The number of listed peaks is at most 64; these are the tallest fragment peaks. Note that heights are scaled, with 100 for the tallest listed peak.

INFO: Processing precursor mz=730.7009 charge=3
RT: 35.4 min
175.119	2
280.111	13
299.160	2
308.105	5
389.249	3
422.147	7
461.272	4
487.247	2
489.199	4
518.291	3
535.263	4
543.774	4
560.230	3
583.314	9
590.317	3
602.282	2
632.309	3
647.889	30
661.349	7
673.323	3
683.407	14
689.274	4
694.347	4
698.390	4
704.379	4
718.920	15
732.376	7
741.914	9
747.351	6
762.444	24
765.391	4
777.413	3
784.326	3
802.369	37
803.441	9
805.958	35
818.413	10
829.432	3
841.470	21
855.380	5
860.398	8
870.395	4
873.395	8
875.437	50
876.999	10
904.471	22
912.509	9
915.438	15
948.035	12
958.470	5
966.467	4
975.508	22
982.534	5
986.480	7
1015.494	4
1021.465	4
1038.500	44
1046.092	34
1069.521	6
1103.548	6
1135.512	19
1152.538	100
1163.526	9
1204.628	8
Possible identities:
#1 LPEFDAEIATQATAAAEKGEK, very strong, 99%
Mods: none; Formula: C95H152N24O35; Mass error: -2.0 ppm; Intensity explained: 24%
Fragment annotation: 802.369 -> b7 | 975.508 -> y10 | 904.471 -> y9 | 915.438 -> b8 | 803.441 -> y8 | 1204.628 -> y12 | 986.480 -> b9 | 732.376 -> y7 | 661.349 -> y6 | 1103.548 -> y11 | 1069.521 -> b10-H2O | 958.470 -> y10-NH3 | 689.274 -> PEFDAE internal | 543.774 -> y11-NH3++ | 489.199 -> PEFD internal | 461.272 -> y4 | 673.323 -> b6 | 560.230 -> PEFDA internal | 590.317 -> y5 | 487.247 -> b4 | 602.282 -> b5
Probable second peptide in the scan: C(cam)FNYGNWETLR [z=2] - 175.119 -> y1 | 308.105 -> b2 | 389.249 -> y3 | 422.147 -> b3 | 518.291 -> y4 | 818.413 -> y6 | 875.437 -> y7 | 1038.500 -> y8 | 1152.538 -> y9

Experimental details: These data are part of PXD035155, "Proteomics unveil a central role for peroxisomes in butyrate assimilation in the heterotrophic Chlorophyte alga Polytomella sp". This one is from Polytomella sp. SAG 198.80. The digest was prepared with trypsin. The instrument was Q Exactive HF.